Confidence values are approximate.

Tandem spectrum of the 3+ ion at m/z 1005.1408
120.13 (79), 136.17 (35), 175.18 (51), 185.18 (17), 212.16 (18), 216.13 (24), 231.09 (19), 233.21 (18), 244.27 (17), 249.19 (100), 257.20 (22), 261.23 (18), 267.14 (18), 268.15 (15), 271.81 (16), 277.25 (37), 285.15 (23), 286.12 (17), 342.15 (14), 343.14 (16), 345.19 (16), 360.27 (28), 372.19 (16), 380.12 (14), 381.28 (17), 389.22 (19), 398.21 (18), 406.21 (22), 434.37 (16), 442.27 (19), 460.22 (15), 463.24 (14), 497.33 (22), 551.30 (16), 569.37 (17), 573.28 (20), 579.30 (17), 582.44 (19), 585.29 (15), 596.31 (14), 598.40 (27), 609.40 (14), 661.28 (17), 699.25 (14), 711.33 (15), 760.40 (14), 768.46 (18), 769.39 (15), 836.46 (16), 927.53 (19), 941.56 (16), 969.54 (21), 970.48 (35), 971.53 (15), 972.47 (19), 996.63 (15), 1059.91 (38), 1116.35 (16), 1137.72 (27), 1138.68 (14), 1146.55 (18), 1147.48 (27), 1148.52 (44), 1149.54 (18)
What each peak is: 175.18 [y1 +R], 360.27 [y2 +K(+57.02)], 497.33 [y3 +H], 598.40 [y4 +T], 711.33 [y5 +I], 927.53 [y7 +SE], 1137.72 [y9 +PL], 569.37 [y9++], 1059.91 [y17++], 1116.35 [y18++ +L], 277.25 [b2 +EF], 406.21 [b3-H2O], 463.24 [b4-H2O], 249.19 [a2], 120.13 [imm(F)], 1138.68 [y9 13C]
Proposed sequence: EFFGSSQLSQFM(+15.99)DQNNPLSEITHK(+57.02)R (unlikely, 35%) / none of these (likely, 65%)
Precursor neutral mass: 3012.401 Da

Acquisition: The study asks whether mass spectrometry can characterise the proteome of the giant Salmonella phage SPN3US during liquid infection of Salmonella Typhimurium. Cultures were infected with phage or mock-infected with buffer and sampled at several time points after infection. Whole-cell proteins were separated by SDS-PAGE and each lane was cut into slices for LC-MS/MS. Conditions of this sample: organism: Salmonella enterica serovar Typhimurium; material: cells; medium: M9CA medium with glucose. Proteins were cut into peptides with trypsin. For these measurements the instrument was Orbitrap Fusion Lumos. The fragment scans are low resolution (about ±0.5 m/z).